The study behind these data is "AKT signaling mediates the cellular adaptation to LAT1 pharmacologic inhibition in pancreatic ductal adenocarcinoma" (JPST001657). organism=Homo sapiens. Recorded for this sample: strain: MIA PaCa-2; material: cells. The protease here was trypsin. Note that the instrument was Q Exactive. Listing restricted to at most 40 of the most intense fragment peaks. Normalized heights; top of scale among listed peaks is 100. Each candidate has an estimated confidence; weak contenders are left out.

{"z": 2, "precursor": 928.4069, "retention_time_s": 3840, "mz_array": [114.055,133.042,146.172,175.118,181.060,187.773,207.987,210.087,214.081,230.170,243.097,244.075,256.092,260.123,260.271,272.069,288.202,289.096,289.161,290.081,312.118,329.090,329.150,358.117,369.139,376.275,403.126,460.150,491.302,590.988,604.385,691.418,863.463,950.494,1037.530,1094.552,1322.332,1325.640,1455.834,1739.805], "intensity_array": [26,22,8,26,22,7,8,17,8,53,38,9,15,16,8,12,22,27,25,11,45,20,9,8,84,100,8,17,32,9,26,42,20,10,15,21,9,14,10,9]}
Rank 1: [Acetyl]-AEC[Carbamidomethyl]GASGSGSSGDSLDK[TMT6plex] (90%)
Elemental formula: C69[13C]4H119N20[15N]O33S | Theoretical neutral mass: 1854.8104 Da | Precursor mass error: -6.0 ppm | Matched intensity: 56% | Cleavages seen: 13 of 16 | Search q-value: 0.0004 | Protein match: 4'-phosphopantetheine phosphatase (PANK4, Q9NVE7) | Protein positions: 2-18 | Precursor neutral mass: 1854.799 Da
Matched peaks: {"114.055": "b1", "133.042": "immonium C(cam)", "230.170": "whole tag", "243.097": "b2", "272.069": "int(EC[Carbamidomethyl]-H2O)", "289.096": "int(C[Carbamidomethyl]GA)", "290.081": "int(EC[Carbamidomethyl])", "376.275": "y1", "403.126": "b3", "460.150": "b4", "491.302": "y2", "604.385": "y3", "691.418": "y4", "863.463": "y6", "950.494": "y7", "1037.530": "y8", "1094.552": "y9", "1325.640": "y12"}